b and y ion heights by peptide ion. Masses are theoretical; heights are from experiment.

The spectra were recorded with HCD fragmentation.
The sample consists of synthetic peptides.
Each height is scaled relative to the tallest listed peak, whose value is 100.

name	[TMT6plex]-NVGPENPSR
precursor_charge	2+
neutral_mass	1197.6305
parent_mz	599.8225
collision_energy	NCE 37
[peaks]
(175.119 | 54) y(1),
(262.151 | 2) y(2),
(344.213 | 84) b(1),
(359.204 | 27) y(3),
(443.282 | 52) b(2),
(473.247 | 62) y(4),
(500.303 | 61) b(3),
(597.356 | 4) b(4),
(602.289 | 3) y(5),
(699.342 | 28) y(6),
(726.398 | 81) b(5),
(756.363 | 85) y(7),
(840.441 | 100) b(6),
(855.432 | 52) y(8),
(937.494 | 5) b(7),
(1024.526 | 29) b(8)
END

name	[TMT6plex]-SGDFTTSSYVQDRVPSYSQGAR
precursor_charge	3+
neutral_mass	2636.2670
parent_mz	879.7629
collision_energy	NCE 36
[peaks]
(175.119 | 40) y(1),
(303.178 | 4) y(3),
(317.202 | 11) b(1),
(433.212 | 5) y(8)^2,
(489.251 | 53) b(3),
(518.268 | 5) y(5),
(560.797 | 81) y(10)^2,
(636.319 | 12) b(4),
(731.873 | 5) y(13)^2,
(737.367 | 14) b(5),
(768.363 | 5) y(7),
(837.402 | 35) b(13)^2,
(838.414 | 18) b(6),
(856.921 | 7) y(15)^2,
(865.416 | 100) y(8),
(886.936 | 12) b(14)^2,
(900.437 | 9) y(16)^2,
(925.446 | 9) b(7),
(950.961 | 7) y(17)^2,
(964.485 | 30) y(9),
(978.979 | 9) b(16)^2,
(1001.485 | 11) y(18)^2,
(1012.478 | 21) b(8),
(1060.510 | 9) b(17)^2,
(1075.019 | 58) y(19)^2,
(1104.026 | 11) b(18)^2,
(1120.586 | 9) y(10),
(1132.533 | 5) y(20)^2,
(1161.043 | 12) y(21)^2,
(1175.542 | 19) b(9),
(1196.566 | 12) b(20)^2,
(1232.085 | 32) b(21)^2,
(1274.610 | 16) b(10),
(1517.696 | 11) b(12)
END

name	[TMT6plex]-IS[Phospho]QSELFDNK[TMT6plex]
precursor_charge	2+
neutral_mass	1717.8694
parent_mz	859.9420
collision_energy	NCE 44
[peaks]
(343.254 | 61) b(1),
(376.276 | 55) y(1),
(490.319 | 100) y(2),
(605.346 | 21) y(3),
(752.414 | 18) y(4),
(865.498 | 12) y(5),
(994.541 | 4) y(6),
(1081.573 | 3) y(7)
END

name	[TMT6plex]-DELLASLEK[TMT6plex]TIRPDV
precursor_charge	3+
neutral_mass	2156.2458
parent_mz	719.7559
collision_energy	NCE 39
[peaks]
(330.166 | 38) y(3),
(345.197 | 66) b(1),
(474.240 | 91) b(2),
(529.332 | 25) y(7)^2,
(587.324 | 94) b(3),
(599.351 | 16) y(5),
(700.399 | 100) y(6),
(729.434 | 50) b(9)^2,
(771.445 | 53) b(5),
(779.958 | 44) b(10)^2,
(785.972 | 16) y(12)^2,
(842.514 | 16) y(13)^2,
(858.477 | 41) b(6),
(907.035 | 19) y(14)^2,
(971.561 | 19) b(7),
(1057.657 | 12) y(7),
(1100.604 | 22) b(8),
(1457.862 | 16) b(9)
END

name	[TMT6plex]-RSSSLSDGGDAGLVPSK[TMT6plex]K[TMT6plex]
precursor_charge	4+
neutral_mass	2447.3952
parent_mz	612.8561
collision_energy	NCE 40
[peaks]
(193.639 | 2) b(1)^2,
(237.155 | 1) b(2)^2,
(280.671 | 2) b(3)^2,
(306.544 | 2) y(4)^3,
(324.187 | 7) b(4)^2,
(367.270 | 2) y(2)^2,
(376.276 | 18) y(1),
(386.271 | 3) b(1),
(410.786 | 7) y(3)^2,
(424.245 | 7) b(6)^2,
(459.313 | 100) y(4)^2,
(481.759 | 62) b(7)^2,
(508.847 | 24) y(5)^2,
(510.270 | 7) b(8)^2,
(538.780 | 7) b(9)^2,
(565.389 | 5) y(6)^2,
(593.900 | 17) y(7)^2,
(596.294 | 68) b(10)^2,
(629.418 | 11) y(8)^2,
(631.812 | 17) b(11)^2,
(647.367 | 4) b(4),
(660.323 | 57) b(12)^2,
(686.932 | 2) y(9)^2,
(715.443 | 4) y(10)^2,
(716.865 | 11) b(13)^2,
(733.534 | 2) y(2),
(743.953 | 8) y(11)^2,
(766.399 | 3) b(14)^2,
(801.467 | 3) y(12)^2,
(820.566 | 4) y(3),
(844.983 | 2) y(13)^2,
(847.484 | 2) b(6),
(917.618 | 39) y(4),
(962.510 | 10) b(7),
(1016.687 | 4) y(5),
(1019.532 | 1) b(8),
(1076.553 | 1) b(9),
(1191.580 | 7) b(10),
(1319.639 | 10) b(12),
(1432.723 | 3) b(13),
(1531.791 | 1) b(14)
END

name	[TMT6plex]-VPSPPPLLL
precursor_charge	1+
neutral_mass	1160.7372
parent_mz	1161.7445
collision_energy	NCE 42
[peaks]
(245.186 | 12) y(2),
(329.239 | 100) b(1),
(358.270 | 2) y(3),
(426.291 | 13) b(2),
(455.323 | 18) y(4),
(513.323 | 23) b(3),
(552.376 | 84) y(5),
(610.376 | 1) b(4),
(649.428 | 14) y(6)
END

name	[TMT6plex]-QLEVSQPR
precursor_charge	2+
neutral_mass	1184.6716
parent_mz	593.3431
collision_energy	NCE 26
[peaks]
(175.119 | 15) y(1),
(272.172 | 33) y(2),
(358.229 | 75) b(1),
(400.230 | 11) y(3),
(471.313 | 33) b(2),
(487.262 | 14) y(4),
(586.331 | 81) y(5),
(600.355 | 85) b(3),
(699.424 | 37) b(4),
(715.373 | 34) y(6),
(786.456 | 26) b(5),
(828.457 | 83) y(7),
(914.514 | 100) b(6),
(1011.567 | 13) b(7)
END

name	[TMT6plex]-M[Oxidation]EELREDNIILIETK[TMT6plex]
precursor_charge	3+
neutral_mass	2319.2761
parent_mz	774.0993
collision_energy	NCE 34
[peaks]
(360.229 | 2) y(4)^2,
(376.276 | 51) y(1),
(377.206 | 5) b(1),
(452.742 | 5) b(5)^2,
(477.323 | 72) y(2),
(506.248 | 3) b(2),
(574.776 | 65) b(7)^2,
(606.366 | 100) y(3),
(631.798 | 28) b(8)^2,
(635.291 | 14) b(3),
(688.340 | 35) b(9)^2,
(719.450 | 83) y(4),
(744.882 | 54) b(10)^2,
(748.375 | 4) b(4),
(786.962 | 3) y(11)^2,
(801.424 | 44) b(11)^2,
(832.534 | 73) y(5),
(843.504 | 46) y(12)^2,
(857.966 | 10) b(12)^2,
(908.025 | 11) y(13)^2,
(922.487 | 8) b(13)^2,
(945.618 | 21) y(6),
(972.546 | 14) y(14)^2,
(1058.702 | 6) y(7),
(1172.745 | 24) y(8)
END